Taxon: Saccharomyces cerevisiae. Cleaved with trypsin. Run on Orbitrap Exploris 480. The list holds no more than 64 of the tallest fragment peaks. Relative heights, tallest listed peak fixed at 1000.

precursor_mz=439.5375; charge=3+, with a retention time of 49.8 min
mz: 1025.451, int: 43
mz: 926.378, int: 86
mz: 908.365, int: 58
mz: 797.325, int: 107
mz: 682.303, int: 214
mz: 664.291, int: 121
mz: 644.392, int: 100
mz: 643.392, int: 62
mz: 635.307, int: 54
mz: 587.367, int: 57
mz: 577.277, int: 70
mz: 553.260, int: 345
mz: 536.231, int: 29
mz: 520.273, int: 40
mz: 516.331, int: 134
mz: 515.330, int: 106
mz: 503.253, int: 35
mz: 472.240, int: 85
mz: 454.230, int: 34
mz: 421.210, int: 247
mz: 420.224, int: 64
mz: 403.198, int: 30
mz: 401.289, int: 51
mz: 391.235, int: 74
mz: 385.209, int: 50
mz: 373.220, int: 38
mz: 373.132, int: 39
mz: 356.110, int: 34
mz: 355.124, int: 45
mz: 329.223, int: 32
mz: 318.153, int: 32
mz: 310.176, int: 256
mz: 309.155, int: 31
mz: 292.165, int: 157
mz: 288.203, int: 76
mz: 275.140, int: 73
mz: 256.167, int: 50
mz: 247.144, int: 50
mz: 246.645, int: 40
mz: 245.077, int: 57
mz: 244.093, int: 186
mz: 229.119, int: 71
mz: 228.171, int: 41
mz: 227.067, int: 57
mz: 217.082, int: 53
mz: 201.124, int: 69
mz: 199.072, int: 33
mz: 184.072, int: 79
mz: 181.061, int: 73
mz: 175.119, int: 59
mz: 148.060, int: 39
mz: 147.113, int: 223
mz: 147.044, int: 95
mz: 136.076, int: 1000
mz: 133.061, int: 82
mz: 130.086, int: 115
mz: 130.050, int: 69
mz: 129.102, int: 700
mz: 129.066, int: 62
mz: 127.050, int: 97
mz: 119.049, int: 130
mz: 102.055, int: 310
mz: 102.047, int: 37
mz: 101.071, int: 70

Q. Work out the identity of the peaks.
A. 147.113 -> y1 +K; 310.176 -> y2 +Y; 553.260 -> y4 +DQ; 682.303 -> y5 +E; 797.325 -> y6 +N(+0.98); 926.378 -> y7 +E; 1025.451 -> y8 +V; 577.277 -> y9++ +K; 292.165 -> b2 +YK; 391.235 -> b3 +V; 520.273 -> b4 +E; 635.307 -> b5 +N(+0.98); 318.153 -> b5++; 129.102 -> y1-H2O; 130.086 -> y1-NH3; 420.224 -> y3-H2O; 421.210 -> y3-NH3; 536.231 -> y4-NH3; 664.291 -> y5-H2O; 908.365 -> y7-H2O; 275.140 -> b2-NH3; 373.220 -> b3-H2O; 503.253 -> b4-NH3; 309.155 -> b5-H2O++; 201.124 -> int VE-CO; 217.082 -> int EN(+0.98)-CO; 227.067 -> int EN(+0.98)-H2O; 228.171 -> int KV; 229.119 -> int VE; 244.093 -> int DQ; 245.077 -> int EN(+0.98); 355.124 -> int EDQ-H2O; 373.132 -> int EDQ; 472.240 -> int KVEN(+0.98); 101.071 -> immonium Q; 102.055 -> immonium E; 136.076 -> immonium Y

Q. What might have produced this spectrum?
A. YKVEN(+0.98)EDQYK (prob. 99%)

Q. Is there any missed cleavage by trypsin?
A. The count is 1, after K2.

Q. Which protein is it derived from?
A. Cytochrome c oxidase subunit 6, mitochondrial (COX6, P00427), residues 113 to 122.

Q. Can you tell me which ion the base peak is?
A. The ion immonium Y gives the peak at m/z 136.076; it corresponds to the immonium ion of tyrosine.